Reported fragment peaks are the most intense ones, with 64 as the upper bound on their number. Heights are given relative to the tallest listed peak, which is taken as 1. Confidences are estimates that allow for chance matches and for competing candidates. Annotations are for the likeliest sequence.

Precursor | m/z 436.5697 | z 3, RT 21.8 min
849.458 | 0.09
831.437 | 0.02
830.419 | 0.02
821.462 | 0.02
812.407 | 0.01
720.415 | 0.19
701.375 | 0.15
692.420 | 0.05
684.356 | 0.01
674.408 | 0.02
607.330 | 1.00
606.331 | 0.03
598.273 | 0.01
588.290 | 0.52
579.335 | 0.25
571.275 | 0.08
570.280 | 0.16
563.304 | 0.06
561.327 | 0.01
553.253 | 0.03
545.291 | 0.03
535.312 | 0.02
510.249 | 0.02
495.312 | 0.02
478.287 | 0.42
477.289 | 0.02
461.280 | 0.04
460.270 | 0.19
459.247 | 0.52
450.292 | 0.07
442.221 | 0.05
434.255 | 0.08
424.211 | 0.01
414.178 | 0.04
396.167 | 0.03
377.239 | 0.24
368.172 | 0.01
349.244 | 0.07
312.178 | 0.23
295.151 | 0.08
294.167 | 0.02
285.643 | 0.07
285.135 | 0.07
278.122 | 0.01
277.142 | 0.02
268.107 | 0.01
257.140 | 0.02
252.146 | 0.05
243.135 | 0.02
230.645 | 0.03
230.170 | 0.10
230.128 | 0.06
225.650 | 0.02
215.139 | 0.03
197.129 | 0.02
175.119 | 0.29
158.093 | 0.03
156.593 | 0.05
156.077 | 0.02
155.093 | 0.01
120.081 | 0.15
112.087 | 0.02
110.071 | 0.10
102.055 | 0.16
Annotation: 102.055 -> Imm-E, 110.071 -> Imm-H, 112.087 -> Imm-R-NH3, 120.081 -> Imm-F, 156.593 -> y2++, 158.093 -> y1-NH3, 175.119 -> y1, 215.139 -> int. EL-CO, 230.128 -> y3++, 230.170 -> cleaved tag, 243.135 -> int. EL, 257.140 -> int. FH-CO, 285.135 -> int. FH, 285.643 -> y4-H2O++, 294.167 -> y2-H2O, 295.151 -> y2-NH3, 312.178 -> y2, 349.244 -> a1, 377.239 -> b1, 396.167 -> int. EFH-H2O, 414.178 -> int. EFH, 442.221 -> y3-NH3, 450.292 -> a2, 459.247 -> y3, 478.287 -> b2, 570.280 -> y4-H2O, 579.335 -> a3, 588.290 -> y4, 607.330 -> b3, 692.420 -> a4, 701.375 -> y5, 720.415 -> b4, 812.407 -> y6-H2O, 821.462 -> a5, 830.419 -> y6, 849.458 -> b5
Candidate sequences:
  [TMT6plex]-FTELEFHR, confident
Mods: a TMT 6/10/11-plex tag on the N-terminus | Elemental formula: C58[13C]4H91N14[15N]O16 | Calculated monoisotopic mass: 1306.6873 Da | Mass error: -0.0 ppm | Explained intensity: 86% | Bonds covered: 7 of 7 | From protein: cGMP-dependent protein kinase (CPKG1, Q695H0) | Species: Chlamydomonas reinhardtii | Observed mass: 1306.687 Da

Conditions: The biological material was derived from Chlamydomonas reinhardtii. Recorded for this sample: material: extracellular vesicles from culture medium. Cleavage enzyme: trypsin. The measurements used Orbitrap Fusion as the mass spectrometer and HCD for fragmentation.